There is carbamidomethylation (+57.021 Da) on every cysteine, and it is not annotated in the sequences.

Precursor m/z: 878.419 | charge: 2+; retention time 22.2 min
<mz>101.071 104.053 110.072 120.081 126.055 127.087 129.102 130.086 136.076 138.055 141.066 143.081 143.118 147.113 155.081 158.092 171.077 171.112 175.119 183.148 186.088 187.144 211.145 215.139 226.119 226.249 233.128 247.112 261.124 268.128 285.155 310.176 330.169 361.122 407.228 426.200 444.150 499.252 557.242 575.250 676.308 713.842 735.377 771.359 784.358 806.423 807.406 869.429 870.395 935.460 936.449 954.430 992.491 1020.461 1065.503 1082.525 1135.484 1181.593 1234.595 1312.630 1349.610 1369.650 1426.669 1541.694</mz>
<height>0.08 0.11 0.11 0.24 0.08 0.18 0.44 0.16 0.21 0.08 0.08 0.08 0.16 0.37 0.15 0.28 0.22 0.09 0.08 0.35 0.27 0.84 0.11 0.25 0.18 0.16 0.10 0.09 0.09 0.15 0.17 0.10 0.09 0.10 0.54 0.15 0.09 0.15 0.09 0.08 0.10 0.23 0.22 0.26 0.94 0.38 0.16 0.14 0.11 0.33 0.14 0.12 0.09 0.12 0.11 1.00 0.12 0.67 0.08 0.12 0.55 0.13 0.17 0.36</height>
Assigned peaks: 147.113 y1 +K | 310.176 y2 +Y | 407.228 y3 +P | 735.377 y6 +GRD | 806.423 y7 +A | 935.460 y8 +E | 1082.525 y9 +F | 1181.593 y10 +V | 1312.630 y11 +M | 1369.650 y12 +G | 1426.669 y13 +G | 713.842 y13++ | 1541.694 y14 +D | 771.359 y14++ | 215.139 b2 +TL | 330.169 b3 +D | 575.250 b6 +GGM | 1234.595 b12 | 1349.610 b13 +D | 129.102 y1-H2O | 130.086 y1-NH3 | 1065.503 y9-NH3 | 426.200 b5-H2O | 557.242 b6-H2O | 187.144 a2 | 869.429 parent-H2O++ | 233.128 int. PY-CO | 261.124 int. PY | 104.053 immonium M | 120.081 immonium F | 136.076 immonium Y
Candidates, best first: {"TLDGGMVFEAGRDPYK": "99%"}
Calculated mass: 1754.8298 Da
Cleavages seen: 13 of 15
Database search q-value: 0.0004
Stretches of unproven order: T1-L2, G11-R12

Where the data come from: For digestion, trypsin was used. The instrument in this experiment was Orbitrap Exploris 480.